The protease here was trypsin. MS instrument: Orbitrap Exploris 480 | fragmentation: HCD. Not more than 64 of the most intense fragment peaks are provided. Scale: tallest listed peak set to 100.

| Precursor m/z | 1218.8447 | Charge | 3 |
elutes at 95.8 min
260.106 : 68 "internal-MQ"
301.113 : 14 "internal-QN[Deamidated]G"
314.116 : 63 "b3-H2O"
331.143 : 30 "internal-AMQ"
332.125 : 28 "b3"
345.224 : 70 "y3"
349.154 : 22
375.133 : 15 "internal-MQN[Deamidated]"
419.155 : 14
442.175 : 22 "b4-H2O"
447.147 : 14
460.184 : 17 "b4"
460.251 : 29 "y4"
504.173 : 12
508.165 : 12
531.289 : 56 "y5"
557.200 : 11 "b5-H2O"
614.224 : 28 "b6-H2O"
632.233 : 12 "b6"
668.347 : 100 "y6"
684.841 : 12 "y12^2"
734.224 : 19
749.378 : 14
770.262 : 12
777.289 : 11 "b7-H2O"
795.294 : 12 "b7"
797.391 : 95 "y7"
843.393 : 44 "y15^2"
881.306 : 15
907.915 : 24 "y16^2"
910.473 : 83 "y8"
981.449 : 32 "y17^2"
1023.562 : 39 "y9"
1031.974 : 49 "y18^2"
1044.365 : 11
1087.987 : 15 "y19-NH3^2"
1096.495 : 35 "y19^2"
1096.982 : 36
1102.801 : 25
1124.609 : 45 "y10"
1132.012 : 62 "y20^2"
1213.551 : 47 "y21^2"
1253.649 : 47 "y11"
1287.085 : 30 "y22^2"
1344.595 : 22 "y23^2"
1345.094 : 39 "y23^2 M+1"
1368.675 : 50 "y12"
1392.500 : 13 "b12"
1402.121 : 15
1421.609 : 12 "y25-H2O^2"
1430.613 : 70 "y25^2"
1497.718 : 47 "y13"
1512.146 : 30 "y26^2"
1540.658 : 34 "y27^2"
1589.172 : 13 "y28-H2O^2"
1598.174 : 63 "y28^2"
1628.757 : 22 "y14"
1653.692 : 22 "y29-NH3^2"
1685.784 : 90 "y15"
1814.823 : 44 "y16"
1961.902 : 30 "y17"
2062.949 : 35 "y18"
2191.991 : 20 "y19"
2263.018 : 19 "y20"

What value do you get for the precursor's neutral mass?
Subtract 1.00728 from the m/z and multiply the result by 3: 3653.512 Da.

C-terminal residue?
R, that is, arginine.

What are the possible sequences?
EAMQN[Deamidated]GYGDDFYAETFEGMEDETLLEHADAVR
Probability: 99%

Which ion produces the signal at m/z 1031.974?
Identity of m/z 1031.974: y18^2 - the last 18 residues (TFEGMEDETLLEHADAVR), charge 2+.

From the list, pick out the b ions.
b3, b4, b6, b7 and b12.